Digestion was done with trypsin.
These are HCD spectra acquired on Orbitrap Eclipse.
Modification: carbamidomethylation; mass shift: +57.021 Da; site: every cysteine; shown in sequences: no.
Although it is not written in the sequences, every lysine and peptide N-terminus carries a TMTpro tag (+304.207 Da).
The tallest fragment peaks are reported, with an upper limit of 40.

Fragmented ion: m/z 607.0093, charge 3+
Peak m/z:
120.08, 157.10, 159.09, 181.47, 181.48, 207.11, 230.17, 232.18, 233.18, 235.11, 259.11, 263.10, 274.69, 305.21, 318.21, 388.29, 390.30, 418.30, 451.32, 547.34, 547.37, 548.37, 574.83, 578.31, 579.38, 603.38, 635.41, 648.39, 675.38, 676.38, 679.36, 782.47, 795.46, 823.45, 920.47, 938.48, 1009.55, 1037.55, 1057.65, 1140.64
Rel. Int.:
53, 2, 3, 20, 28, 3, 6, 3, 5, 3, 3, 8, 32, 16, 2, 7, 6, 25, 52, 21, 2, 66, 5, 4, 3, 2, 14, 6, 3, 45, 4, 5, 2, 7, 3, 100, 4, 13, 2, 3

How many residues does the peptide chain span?
Residue count: 10.

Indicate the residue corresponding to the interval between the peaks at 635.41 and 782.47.
A gap of 147.06 fits phenylalanine (F), residue mass 147.07.

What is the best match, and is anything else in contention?
LEEFDVFSPK
Confidence in the match: confident

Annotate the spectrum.
938.48 = b5+; 548.37 = y2+; 120.08 = immonium F; 451.32 = y1+; 676.38 = b3+; 274.69 = y2++; 418.30 = b1+; 547.34 = b2+; 305.21 = cleaved tag; 635.41 = y3+; 1037.55 = b6+; 263.10 = internal-FD; 823.45 = b4+; 390.30 = a1+; 648.39 = a3+; 782.47 = y4+; 1009.55 = a6+; 920.47 = b5-H2O+; 235.11 = internal-FS; 207.11 = internal-FS-CO; 318.21 = y3++; 795.46 = a4+

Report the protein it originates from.
Rho GTPase-activating protein 7 (DLC1, Q96QB1, Homo sapiens), residues 550 to 559 (other genes whose proteins hold it: 1).

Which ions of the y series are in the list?
y1, y2, y3 and y4.

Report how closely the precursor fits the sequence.
The expected m/z is 607.0093, making the error 0.0 ppm.

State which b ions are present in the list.
b1, b2, b3, b4, b5 and b6.